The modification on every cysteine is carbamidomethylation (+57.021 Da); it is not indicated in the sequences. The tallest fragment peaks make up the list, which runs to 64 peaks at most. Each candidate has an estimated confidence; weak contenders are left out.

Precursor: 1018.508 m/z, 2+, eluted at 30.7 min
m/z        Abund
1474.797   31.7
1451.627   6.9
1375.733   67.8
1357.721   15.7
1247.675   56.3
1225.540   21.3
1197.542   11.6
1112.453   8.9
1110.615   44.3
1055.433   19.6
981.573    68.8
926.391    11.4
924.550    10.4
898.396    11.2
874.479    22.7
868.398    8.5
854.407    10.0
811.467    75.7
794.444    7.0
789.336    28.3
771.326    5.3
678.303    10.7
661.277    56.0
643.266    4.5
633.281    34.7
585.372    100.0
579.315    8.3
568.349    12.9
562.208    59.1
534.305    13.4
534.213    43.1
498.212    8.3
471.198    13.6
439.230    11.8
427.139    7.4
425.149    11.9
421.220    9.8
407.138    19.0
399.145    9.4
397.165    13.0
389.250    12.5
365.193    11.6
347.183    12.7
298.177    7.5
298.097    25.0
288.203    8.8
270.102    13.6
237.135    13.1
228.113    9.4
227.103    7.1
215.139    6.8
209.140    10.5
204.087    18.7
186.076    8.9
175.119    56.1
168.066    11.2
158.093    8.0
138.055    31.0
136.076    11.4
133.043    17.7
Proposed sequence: YTCHVQHEGLPEPVTLR (99%)
Modifications: only the fixed ones; Formula: C89H138N26O27S; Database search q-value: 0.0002
Peaks accounted for:
y1	175.12
y2	288.20
y3	389.25
y5	585.37
y7	811.47
y8	924.55
y9	981.57
y10	1110.62
y11	1247.68
y12	1375.73
y13	1474.80
b3	425.15
b4	562.21
b5	661.28
b6	789.34
b7	926.39
b8	1055.43
b9	1112.45
b10	1225.54
b12	1451.63
y1-NH3	158.09
y5-NH3	568.35
y7-NH3	794.44
y12-H2O	1357.72
b3-H2O	407.14
b5-H2O	643.27
b6-H2O	771.33
a4	534.21
a5	633.28
a7	898.40
a10	1197.54
int. HV-CO	209.14
int. TL	215.14
int. PE	227.10
int. HV	237.14
int. CH-CO	270.10
int. CH	298.10
int. PVT	298.18
int. HVQ	365.19
int. CHV	397.17
int. TCH	399.15
int. TCHV	498.21
imm. C(cam)	133.04
imm. Y	136.08

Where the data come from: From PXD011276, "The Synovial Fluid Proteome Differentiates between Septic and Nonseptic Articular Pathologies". The sample was obtained from Equus caballus. Recorded for this sample: material: synovial fluid; health: osteoarthritis; extract: ProteoMiner low-abundance protein enrichment, on-bead tryptic digest. Proteins were cut into peptides with trypsin. Spectra were acquired on Q Exactive.